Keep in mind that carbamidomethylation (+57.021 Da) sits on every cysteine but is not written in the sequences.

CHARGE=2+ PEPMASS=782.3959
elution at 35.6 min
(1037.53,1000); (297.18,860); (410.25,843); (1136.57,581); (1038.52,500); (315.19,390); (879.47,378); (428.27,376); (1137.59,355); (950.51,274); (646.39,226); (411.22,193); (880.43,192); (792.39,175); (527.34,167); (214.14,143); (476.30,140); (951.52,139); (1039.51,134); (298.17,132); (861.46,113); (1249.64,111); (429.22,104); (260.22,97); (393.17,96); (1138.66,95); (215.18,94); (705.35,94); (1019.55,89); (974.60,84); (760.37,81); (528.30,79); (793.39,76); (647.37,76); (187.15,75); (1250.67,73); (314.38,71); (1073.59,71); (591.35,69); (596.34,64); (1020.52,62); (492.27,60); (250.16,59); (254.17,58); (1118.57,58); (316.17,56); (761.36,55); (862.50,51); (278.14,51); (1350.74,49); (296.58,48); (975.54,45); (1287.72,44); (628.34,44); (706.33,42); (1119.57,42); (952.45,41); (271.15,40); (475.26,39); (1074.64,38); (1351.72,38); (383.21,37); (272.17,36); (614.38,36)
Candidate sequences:
1) (carb)-GITLVSASSNDSELK (85%)
Mods: carbamylation on the N-terminus; Chemical formula: C64H110N18O27; Calculated mass: 1562.7788 Da; Error: -1.0 ppm; Explained intensity: 79%; Backbone bonds with an ion: 11 of 14; Precursor neutral mass: 1562.777 Da
Interpreted peaks: 214.14 = b2; 260.22 = y2; 297.18 = b3-H2O; 315.19 = b3; 410.25 = b4-H2O; 411.22 = b4-H2O isotope; 428.27 = b4; 429.22 = b4 isotope; 476.30 = y4; 527.34 = b5; 528.30 = b5 isotope; 591.35 = y5; 596.34 = b6-H2O; 614.38 = b6; 705.35 = y6; 706.33 = y6 isotope; 792.39 = y7; 793.39 = y7 isotope; 861.46 = y8-H2O; 879.47 = y8; 880.43 = y8 isotope; 950.51 = y9; 951.52 = y9 isotope; 1019.55 = y10-H2O; 1037.53 = y10; 1038.52 = y10 isotope; 1118.57 = y11-H2O; 1136.57 = y11; 1137.59 = y11 isotope; 1249.64 = y12; 1250.67 = y12 isotope; 1287.72 = b13-NH3; 1350.74 = y13; 1351.72 = y13 isotope

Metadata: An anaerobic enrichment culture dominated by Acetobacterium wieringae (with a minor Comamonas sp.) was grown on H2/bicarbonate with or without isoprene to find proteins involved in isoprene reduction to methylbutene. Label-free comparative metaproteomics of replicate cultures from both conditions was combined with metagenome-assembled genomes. Sample details: organism: enrichment culture (Acetobacterium wieringae and Comamonas sp.); material: cells; medium: H2/bicarbonate minimal medium; treatment: isoprene; time: 10 days. Protein cleavage by trypsin. Instrument: Orbitrap Fusion Lumos; fragmentation: HCD. The fragment scans are low resolution (about ±0.5 m/z).